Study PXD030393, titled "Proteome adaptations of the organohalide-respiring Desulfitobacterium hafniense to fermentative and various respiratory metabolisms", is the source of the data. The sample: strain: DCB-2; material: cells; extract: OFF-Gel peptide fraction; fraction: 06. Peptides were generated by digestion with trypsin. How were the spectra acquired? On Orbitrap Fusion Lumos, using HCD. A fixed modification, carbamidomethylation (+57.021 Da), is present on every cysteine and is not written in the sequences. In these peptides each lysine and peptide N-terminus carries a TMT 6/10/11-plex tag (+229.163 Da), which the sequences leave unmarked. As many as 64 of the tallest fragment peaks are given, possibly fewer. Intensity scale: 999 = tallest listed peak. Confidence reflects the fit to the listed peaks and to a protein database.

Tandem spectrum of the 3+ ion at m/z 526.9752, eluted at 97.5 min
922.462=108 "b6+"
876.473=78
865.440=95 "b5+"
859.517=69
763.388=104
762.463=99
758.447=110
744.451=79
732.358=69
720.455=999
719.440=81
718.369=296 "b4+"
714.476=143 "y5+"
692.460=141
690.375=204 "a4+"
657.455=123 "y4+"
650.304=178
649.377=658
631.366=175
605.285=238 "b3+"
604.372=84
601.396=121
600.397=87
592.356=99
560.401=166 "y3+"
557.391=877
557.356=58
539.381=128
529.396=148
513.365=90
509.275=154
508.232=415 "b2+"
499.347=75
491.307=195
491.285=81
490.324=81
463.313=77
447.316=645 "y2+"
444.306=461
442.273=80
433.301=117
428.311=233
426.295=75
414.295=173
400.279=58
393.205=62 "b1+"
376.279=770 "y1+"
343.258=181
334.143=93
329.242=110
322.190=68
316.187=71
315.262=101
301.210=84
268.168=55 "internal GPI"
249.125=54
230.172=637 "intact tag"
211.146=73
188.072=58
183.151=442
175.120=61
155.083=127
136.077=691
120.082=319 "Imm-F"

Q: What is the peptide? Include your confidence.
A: M[+31.9898]DPIFGPIAK
Certainty: 0.90
Next best: none

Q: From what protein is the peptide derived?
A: Catalase-peroxidase (katG, Q24YU1), residues 376 to 385.